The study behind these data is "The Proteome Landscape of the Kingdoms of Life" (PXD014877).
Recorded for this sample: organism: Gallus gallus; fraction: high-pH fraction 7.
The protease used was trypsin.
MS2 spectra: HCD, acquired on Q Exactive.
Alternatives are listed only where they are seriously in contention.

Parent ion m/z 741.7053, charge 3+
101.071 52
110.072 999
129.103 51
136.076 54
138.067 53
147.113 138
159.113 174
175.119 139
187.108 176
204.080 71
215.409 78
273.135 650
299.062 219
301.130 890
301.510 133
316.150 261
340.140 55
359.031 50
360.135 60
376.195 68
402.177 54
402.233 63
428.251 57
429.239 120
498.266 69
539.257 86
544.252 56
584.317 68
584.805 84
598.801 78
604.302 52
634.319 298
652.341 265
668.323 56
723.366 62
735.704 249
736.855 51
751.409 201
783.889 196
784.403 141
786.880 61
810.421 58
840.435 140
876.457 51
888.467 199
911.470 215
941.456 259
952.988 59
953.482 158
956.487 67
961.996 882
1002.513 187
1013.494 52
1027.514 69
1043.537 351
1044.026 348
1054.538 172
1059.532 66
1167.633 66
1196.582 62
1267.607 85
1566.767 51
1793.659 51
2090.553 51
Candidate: HYTAAIALDAH(+57.02)NHVLYSNR, probability 75%
Peak identities: 110.072 is imm(H), 136.076 is imm(Y), 175.119 is y1, 273.135 is a2, 301.130 is b2, 376.195 is y3, 402.177 is b3, 539.257 is y4, 544.252 is b5, 598.801 is y9^2, 634.319 is y10^2, 652.341 is y5, 668.323 is b12^2, 735.704 is prec-H2O^3, 736.855 is b13^2, 751.409 is y6, 783.889 is y13^2, 840.435 is y14^2, 888.467 is y7, 911.470 is y16^2, 952.988 is y17-H2O^2, 953.482 is y17-NH3^2, 956.487 is b9, 961.996 is y17^2, 1002.513 is y8, 1027.514 is b10, 1043.537 is y18^2, 1196.582 is y9, 1566.767 is y13